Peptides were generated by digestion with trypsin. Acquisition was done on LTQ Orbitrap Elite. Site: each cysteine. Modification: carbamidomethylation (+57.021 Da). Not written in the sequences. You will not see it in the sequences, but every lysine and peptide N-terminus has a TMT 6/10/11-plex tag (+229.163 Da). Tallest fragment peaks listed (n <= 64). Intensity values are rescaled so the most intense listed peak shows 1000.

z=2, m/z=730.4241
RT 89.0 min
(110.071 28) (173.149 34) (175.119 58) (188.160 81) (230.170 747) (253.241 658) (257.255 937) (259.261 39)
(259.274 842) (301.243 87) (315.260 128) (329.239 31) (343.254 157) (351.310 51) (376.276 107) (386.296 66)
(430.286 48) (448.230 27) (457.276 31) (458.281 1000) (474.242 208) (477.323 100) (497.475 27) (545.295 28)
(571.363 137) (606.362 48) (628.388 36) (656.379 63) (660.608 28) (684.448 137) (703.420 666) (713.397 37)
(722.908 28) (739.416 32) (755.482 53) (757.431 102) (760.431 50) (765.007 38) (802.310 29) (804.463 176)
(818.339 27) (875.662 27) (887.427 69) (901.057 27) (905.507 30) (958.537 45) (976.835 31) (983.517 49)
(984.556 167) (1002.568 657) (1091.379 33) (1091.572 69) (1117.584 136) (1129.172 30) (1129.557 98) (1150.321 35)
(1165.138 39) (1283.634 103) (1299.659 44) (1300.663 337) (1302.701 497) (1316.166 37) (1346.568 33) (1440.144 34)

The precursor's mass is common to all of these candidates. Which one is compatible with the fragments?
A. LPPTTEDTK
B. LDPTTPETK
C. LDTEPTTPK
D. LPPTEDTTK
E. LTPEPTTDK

Candidate B. b and y ions that find a matching peak: 5 for A, 13 for B, 5 for C, 5 for D and 3 for E.

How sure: high
Identified fragments: 376.276: y1, 477.323: y2, 606.362: y3, 703.420: y4, 804.463: y5, 905.507: y6, 1002.568: y7, 1117.584: y8, 343.254: b1, 458.281: b2, 656.379: b4, 757.431: b5, 983.517: b7, 984.556: y7-H2O, 739.416: b5-H2O, 315.260: a1, 430.286: a2, 628.388: a4, 230.170: tag ion